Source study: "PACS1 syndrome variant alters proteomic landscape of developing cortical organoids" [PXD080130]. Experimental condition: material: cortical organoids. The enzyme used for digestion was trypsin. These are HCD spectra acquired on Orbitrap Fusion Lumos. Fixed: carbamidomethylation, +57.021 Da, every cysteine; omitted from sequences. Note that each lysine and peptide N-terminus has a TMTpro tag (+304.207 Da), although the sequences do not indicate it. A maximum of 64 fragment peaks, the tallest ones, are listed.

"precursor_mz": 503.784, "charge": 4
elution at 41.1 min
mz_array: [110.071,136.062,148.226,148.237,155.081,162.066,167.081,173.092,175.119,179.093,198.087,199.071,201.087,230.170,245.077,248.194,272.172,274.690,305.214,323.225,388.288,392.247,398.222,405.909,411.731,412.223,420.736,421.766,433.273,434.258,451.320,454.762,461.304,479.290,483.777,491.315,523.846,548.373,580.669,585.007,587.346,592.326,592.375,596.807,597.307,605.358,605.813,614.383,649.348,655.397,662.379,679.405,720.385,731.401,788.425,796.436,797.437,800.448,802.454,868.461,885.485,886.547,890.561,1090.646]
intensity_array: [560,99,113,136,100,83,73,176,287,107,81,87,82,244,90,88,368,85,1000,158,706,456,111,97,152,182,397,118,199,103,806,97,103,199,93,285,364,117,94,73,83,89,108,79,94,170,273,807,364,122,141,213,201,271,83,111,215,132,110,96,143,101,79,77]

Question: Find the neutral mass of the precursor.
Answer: Subtract 1.00728 from the m/z and multiply the result by 4: 2011.107 Da.

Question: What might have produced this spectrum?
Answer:
  SVNGS(ph)HKYK, probability 99%

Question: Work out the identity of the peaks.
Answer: 110.071 imm. H, 305.214 tag ion, 392.247 b1, 451.320 y1, 479.290 precursor-98^4, 491.315 b2, 523.846 y3^2, 587.346 b3-18, 592.375 y4^2, 605.358 b3, 614.383 y2, 655.397 y6-98^2, 662.379 b4, 731.401 b5-98, 868.461 b6-98

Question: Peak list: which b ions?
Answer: b1, b2, b3 and b4.

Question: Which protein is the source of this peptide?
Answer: Neogenin (NEO1, Q92859), residues 1144 to 1152.

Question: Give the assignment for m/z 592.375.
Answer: The identity of the m/z 592.375 peak is y4^2: the last 4 residues (HKYK), charge 2+.